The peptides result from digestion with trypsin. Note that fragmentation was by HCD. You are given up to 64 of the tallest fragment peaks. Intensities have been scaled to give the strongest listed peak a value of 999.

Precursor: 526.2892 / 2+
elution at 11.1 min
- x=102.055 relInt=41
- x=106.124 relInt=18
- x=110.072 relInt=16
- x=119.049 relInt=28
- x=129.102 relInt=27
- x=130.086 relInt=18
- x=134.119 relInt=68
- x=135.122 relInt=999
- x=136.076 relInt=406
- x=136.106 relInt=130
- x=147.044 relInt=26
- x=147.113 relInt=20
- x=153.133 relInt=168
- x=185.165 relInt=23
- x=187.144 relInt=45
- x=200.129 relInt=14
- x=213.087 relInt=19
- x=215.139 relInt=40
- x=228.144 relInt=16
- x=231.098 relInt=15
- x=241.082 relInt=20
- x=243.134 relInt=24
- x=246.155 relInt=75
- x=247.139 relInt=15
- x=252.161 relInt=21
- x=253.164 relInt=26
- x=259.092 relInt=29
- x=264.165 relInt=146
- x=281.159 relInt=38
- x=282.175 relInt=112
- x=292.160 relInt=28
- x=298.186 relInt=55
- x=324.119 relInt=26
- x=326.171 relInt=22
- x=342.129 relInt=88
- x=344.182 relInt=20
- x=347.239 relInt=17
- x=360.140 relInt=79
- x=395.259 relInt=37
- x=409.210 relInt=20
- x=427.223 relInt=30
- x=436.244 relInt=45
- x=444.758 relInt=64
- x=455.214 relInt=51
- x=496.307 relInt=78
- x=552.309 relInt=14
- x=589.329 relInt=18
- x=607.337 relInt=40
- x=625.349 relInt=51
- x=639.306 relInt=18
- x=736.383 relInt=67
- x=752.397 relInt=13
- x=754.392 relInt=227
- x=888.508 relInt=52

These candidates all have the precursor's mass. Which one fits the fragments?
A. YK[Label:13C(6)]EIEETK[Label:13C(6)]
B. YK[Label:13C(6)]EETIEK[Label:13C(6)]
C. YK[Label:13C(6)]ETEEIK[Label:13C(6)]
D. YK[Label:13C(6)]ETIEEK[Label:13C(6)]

Candidate B.

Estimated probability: 0.99
Ion assignments: 153.133: y1 | 282.175: y2 | 395.259: y3 | 496.307: y4 | 625.349: y5 | 754.392: y6 | 888.508: y7 | 444.758: y7^2 | 298.186: b2 | 427.223: b3 | 135.122: y1-H2O | 136.106: y1-NH3 | 264.165: y2-H2O | 607.337: y5-H2O | 736.383: y6-H2O | 436.244: y7-NH3^2 | 281.159: b2-NH3 | 639.306: b5-H2O | 752.397: b6-H2O | 187.144: internal-TI-CO | 213.087: internal-ET-H2O | 215.139: internal-TI | 231.098: internal-ET | 241.082: internal-EE-H2O | 243.134: internal-IE | 259.092: internal-EE | 326.171: internal-ETI-H2O | 342.129: internal-EET-H2O | 344.182: internal-ETI | 360.140: internal-EET | 102.055: E immonium | 136.076: Y immonium